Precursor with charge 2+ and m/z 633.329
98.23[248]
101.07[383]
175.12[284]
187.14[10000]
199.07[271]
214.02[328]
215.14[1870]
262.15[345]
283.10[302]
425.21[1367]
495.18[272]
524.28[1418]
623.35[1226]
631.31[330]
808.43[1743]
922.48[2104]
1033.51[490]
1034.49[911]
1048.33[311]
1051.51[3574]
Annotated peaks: 175.12 y1 +R; 262.15 y2 +S; 425.21 y3 +Y; 524.28 y4 +V; 623.35 y5 +V; 808.43 y7 +GQ; 922.48 y8 +N; 1051.51 y9 +E; 215.14 b2 +TI; 1033.51 y9-H2O; 1034.49 y9-NH3; 187.14 a2; 101.07 imm(Q)
Likeliest peptide: TIENGQVVYSR
Estimated probability: 99%
Mods: none; Calculated mass: 1264.6412 Da; Intensity explained: 93%; Cleavages seen: 8 of 10; Observed mass: 1264.643 Da

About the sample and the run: Sample source (organism): Microbacterium sp. Experimental condition: strain: Viu2A. Protein digestion was performed with trypsin. MS/MS acquired on Q Exactive HF.